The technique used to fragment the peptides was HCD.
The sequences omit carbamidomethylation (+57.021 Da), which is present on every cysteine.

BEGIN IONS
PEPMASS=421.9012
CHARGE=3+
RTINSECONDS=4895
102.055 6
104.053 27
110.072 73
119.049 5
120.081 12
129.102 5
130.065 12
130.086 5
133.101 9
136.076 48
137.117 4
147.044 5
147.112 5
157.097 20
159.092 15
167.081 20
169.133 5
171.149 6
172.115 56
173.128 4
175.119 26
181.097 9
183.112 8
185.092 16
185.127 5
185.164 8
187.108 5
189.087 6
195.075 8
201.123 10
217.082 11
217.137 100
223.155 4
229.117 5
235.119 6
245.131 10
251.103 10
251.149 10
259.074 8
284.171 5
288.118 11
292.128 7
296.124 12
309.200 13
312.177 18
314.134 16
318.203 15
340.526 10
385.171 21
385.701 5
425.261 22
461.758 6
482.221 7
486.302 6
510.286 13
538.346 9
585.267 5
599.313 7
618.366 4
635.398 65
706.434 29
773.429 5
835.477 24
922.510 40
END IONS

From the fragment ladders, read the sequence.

The neutral mass is 1262.682 Da for the 3+ precursor at m/z 421.9012.

For the y series, read from the C-terminus and start from water plus a proton (19.018):
y1 175.119: +156.101 = R
y2 312.177: +137.058 = H
y3 425.261: +113.084 = L/I
y4 538.346: +113.085 = L/I
y5 635.398: +97.052 = P
y6 706.434: +71.036 = A
y7 835.477: +129.043 = E
y8 922.510: +87.033 = S
From the last y ion up to MH+: 341.18 = an unassigned stretch

From these steps alone: [gap 341.18]SEAPLLHR. Each L may be isoleucine.

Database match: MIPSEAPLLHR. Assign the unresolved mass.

341.18 = MIP (calculated 341.177)
Whole peptide: calculated 1262.681 Da, measured 1262.682.

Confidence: 99%
Matched peaks:
- 102.055: E immonium
- 104.053: M immonium
- 110.072: H immonium
- 157.097: internal-PS-28
- 167.081: internal-PS-18
- 175.119: y1
- 185.092: internal-PS
- 189.087: internal-SE-28
- 217.082: internal-SE
- 217.137: a2
- 223.155: internal-LH-28
- 245.131: b2
- 251.149: internal-LH
- 288.118: internal-SEA
- 296.124: internal-PSE-18
- 312.177: y2
- 314.134: internal-PSE
- 318.203: y5^2
- 340.526: y9^3
- 385.171: internal-PSEA
- 425.261: y3
- 461.758: y8^2
- 482.221: internal-PSEAP
- 510.286: y9^2
- 538.346: y4
- 618.366: y5-17
- 635.398: y5
- 706.434: y6
- 835.477: y7
- 922.510: y8